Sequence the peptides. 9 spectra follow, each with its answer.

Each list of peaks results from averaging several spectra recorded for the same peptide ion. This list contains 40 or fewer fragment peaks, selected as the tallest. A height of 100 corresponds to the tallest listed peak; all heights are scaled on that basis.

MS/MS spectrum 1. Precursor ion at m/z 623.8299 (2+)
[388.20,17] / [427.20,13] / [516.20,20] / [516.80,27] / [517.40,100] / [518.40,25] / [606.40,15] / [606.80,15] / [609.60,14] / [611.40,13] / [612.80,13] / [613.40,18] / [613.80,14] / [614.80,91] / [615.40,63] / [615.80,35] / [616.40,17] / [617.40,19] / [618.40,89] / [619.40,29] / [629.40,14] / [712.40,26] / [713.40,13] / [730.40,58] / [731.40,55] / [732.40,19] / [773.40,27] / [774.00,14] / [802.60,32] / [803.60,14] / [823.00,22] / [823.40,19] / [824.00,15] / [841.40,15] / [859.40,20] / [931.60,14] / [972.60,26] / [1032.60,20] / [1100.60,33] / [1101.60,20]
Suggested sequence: DVTEALTEIQK 99%
Elemental formula: C53H91N13O21; Order not shown by the fragments: D1-V2
Marked peaks: 388.20: y3+, 427.20: b4-H2O+, 516.20: b5+, 516.80: y9++, 517.40: y4+, 518.40: y4+ M+1, 611.40: b6-H2O+, 614.80: p-H2O++, 618.40: y5+, 619.40: y5+ M+1, 629.40: b6+, 712.40: b7-H2O+, 713.40: b7-H2O+ M+1, 730.40: b7+, 802.60: y7+, 803.60: y7+ M+1, 841.40: b8-H2O+, 859.40: b8+, 931.60: y8+, 972.60: b9+, 1032.60: y9+, 1100.60: b10+, 1101.60: b10+ M+1

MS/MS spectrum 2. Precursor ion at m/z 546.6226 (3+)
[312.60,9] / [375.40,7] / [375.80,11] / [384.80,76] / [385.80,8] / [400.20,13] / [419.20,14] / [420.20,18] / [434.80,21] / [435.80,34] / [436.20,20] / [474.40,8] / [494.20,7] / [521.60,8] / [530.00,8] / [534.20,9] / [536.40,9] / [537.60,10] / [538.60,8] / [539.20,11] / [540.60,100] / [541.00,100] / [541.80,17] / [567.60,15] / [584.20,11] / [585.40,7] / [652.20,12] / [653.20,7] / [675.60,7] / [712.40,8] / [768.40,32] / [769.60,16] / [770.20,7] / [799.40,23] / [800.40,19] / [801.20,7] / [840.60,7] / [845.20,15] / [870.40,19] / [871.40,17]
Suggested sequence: DPDNPLFAPSPLLNK 90%
Elemental formula: C75H116N18O23; Order not shown by the fragments: D1-P5, P9-S10, P11-K15
Marked peaks: 375.80: y7-H2O++, 384.80: y7++, 400.20: b7++, 420.20: y8++, 435.80: b8++, 539.20: b5+, 540.60: p-H2O+++, 584.20: y5+, 652.20: b6+, 768.40: y7+, 769.60: y7+ M+1, 799.40: b7+, 870.40: b8+

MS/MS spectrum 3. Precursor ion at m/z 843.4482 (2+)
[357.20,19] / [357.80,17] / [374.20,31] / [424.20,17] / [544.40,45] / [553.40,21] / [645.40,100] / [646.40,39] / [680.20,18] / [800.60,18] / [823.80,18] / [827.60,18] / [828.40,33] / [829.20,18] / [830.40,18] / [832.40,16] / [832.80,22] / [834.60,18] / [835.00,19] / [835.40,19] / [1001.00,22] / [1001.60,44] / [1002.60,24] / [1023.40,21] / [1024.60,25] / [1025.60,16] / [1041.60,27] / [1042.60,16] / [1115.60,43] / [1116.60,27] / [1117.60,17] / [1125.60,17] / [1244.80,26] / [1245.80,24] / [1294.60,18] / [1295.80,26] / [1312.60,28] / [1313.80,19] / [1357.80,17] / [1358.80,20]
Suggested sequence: GATVIENC(cam)PVTGIQVK 90%
Elemental formula: C72H124N20O24S; Order not shown by the fragments: G1-V4, C8-V10, G12-I13, Q14-K16
Marked peaks: 357.20: y3-NH3+, 374.20: y3+, 424.20: b5-H2O+, 544.40: y5+, 553.40: b6-H2O+, 645.40: y6+, 646.40: y6+ M+1, 828.40: b8-NH3+, 834.60: p-H2O++, 1001.60: y9+, 1002.60: y9+ M+1, 1024.60: b10-NH3+, 1025.60: b10-NH3+ M+1, 1041.60: b10+, 1042.60: b10+ M+1, 1115.60: y10+, 1116.60: y10+ M+1, 1125.60: b11-NH3+, 1244.80: y11+, 1245.80: y11+ M+1, 1294.60: b13-H2O+, 1312.60: b13+, 1357.80: y12+

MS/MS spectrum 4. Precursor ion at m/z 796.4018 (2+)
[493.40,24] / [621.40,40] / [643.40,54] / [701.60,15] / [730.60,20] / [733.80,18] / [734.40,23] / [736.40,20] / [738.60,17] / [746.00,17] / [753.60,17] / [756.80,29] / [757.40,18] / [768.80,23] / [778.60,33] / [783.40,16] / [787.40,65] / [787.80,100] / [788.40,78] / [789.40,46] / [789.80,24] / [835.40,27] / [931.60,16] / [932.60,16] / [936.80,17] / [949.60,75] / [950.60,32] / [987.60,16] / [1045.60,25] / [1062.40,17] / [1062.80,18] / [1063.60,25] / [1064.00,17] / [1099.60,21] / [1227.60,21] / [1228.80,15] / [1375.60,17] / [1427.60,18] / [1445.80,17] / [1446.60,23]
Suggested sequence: GDEEVINTLQQFAK 99%
Elemental formula: C69H110N18O25; Order not shown by the fragments: G1-V5, F12-A13
Marked peaks: 493.40: y4+, 621.40: y5+, 643.40: b6+, 701.60: y12-H2O++, 734.40: y6+, 757.40: b7+, 787.80: p-H2O++, 835.40: y7+, 931.60: y8-H2O+, 949.60: y8+, 950.60: y8+ M+1, 1045.60: y9-NH3+, 1062.80: y9+, 1099.60: b10+, 1227.60: b11+, 1445.80: b13+

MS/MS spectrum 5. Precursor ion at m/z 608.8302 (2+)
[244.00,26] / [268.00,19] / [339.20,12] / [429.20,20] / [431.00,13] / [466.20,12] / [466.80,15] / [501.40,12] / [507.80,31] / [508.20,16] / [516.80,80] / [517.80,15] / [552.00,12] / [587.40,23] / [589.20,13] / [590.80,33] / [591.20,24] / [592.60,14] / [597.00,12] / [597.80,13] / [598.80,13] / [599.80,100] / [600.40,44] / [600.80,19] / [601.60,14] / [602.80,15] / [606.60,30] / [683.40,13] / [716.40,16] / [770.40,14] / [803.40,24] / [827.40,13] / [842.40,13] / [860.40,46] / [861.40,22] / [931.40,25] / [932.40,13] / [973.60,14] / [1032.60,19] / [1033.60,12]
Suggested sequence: ALTAGSEASGKPK 99%
Elemental formula: C51H89N15O19; Order not shown by the fragments: A1-L2, A8-S9, G10-K11, P12-K13
Marked peaks: 244.00: y2+, 268.00: b3-H2O+, 339.20: b4-H2O+, 429.20: y4+, 431.00: y9++, 466.20: y10++, 501.40: b6+, 507.80: y11-H2O++, 516.80: y11++, 587.40: y6+, 599.80: p-H2O++, 683.40: b8-H2O+, 716.40: y7+, 770.40: b9-H2O+, 803.40: y8+, 827.40: b10-H2O+, 842.40: y9-H2O+, 860.40: y9+, 861.40: y9+ M+1, 931.40: y10+, 932.40: y10+ M+1, 973.60: b11+, 1032.60: y11+, 1033.60: y11+ M+1

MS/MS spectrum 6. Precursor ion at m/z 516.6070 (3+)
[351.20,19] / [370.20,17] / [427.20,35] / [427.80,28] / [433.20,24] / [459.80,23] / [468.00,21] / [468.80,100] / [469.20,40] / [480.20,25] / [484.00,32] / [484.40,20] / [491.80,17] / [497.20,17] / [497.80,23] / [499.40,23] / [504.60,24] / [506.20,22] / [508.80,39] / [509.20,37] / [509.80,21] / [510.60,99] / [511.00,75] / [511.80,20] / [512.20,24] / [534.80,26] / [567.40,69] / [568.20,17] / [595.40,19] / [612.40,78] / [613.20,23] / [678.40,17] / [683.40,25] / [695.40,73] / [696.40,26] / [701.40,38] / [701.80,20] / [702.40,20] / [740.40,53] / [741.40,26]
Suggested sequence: LGQEAIAGLQSEGFK 99%
Elemental formula: C68H110N18O23; Order not shown by the fragments: L1-A5, G13-F14
Marked peaks: 351.20: y3+, 427.20: b9++, 433.20: y8++, 468.80: y9++, 480.20: y4+, 499.40: b5+, 510.60: p-H2O+++, 534.80: b11++, 567.40: y5+, 612.40: b6+, 678.40: y6-NH3+, 683.40: b7+, 695.40: y6+, 696.40: y6+ M+1, 701.40: b14++, 740.40: b8+, 741.40: b8+ M+1

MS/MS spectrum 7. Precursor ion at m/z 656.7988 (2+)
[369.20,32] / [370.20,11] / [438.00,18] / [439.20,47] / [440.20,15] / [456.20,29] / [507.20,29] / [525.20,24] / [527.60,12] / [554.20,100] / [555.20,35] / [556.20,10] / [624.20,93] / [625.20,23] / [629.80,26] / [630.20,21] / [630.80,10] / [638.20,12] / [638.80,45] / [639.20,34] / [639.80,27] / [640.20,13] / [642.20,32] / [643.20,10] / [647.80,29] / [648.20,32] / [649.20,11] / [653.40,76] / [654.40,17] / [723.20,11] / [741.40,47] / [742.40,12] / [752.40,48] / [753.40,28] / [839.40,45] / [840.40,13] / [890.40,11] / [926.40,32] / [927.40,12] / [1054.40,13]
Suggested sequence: EEQSSVVDYEK 99%
Elemental formula: C55H85N13O24; Order not shown by the fragments: Y9-K11
Marked peaks: 369.20: b3-H2O+, 439.20: y3+, 440.20: y3+ M+1, 456.20: b4-H2O+, 554.20: y4+, 555.20: y4+ M+1, 647.80: p-H2O++, 653.40: y5+, 654.40: y5+ M+1, 752.40: y6+, 753.40: y6+ M+1, 839.40: y7+, 840.40: y7+ M+1, 926.40: y8+, 927.40: y8+ M+1, 1054.40: y9+

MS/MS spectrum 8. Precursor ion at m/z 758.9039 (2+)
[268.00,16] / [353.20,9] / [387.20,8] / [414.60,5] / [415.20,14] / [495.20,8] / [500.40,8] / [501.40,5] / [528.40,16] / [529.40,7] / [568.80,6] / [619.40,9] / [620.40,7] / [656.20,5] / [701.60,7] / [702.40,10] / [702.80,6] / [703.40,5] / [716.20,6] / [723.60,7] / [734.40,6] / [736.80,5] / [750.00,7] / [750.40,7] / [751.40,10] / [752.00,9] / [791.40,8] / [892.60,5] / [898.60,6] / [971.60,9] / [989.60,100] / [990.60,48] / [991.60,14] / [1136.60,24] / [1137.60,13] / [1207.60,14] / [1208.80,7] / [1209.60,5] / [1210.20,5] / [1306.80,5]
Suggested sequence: IPVAFPTGDANSLSK 99%
Elemental formula: C68H109N17O22; Order not shown by the fragments: A10-K15
Marked peaks: 353.20: a4+, 387.20: y8-H2O++, 495.20: y10++, 500.40: a5+, 528.40: b5+, 529.40: b5+ M+1, 568.80: y11++, 619.40: y6+, 702.40: y14++, 734.40: y7+, 750.00: p-H2O++, 791.40: y8+, 892.60: y9+, 898.60: b9+, 971.60: y10-H2O+, 989.60: y10+, 990.60: y10+ M+1, 1136.60: y11+, 1137.60: y11+ M+1, 1207.60: y12+, 1306.80: y13+

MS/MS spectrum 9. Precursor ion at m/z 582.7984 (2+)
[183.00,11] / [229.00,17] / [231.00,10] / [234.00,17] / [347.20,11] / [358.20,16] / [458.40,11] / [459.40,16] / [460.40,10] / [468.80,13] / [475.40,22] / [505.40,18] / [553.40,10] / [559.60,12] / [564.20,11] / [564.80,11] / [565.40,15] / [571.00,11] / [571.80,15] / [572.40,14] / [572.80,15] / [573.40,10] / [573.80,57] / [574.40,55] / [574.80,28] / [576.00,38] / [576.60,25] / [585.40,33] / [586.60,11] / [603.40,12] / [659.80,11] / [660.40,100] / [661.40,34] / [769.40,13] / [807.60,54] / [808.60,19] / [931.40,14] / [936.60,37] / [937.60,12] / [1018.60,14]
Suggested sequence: LDEFGQQLSK 99%
Elemental formula: C51H81N13O18; Order not shown by the fragments: L1-D2
Marked peaks: 229.00: b2+, 234.00: y2+, 347.20: y3+, 358.20: b3+, 458.40: y4-NH3+, 468.80: y8++, 475.40: y4+, 505.40: b4+, 573.80: p-H2O++, 603.40: y5+, 660.40: y6+, 661.40: y6+ M+1, 807.60: y7+, 808.60: y7+ M+1, 931.40: b8+, 936.60: y8+, 937.60: y8+ M+1, 1018.60: b9+

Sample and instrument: Derived from Danio rerio. Dissociation method: CID. Fragments were measured at unit resolution, so match them within 0.5 m/z.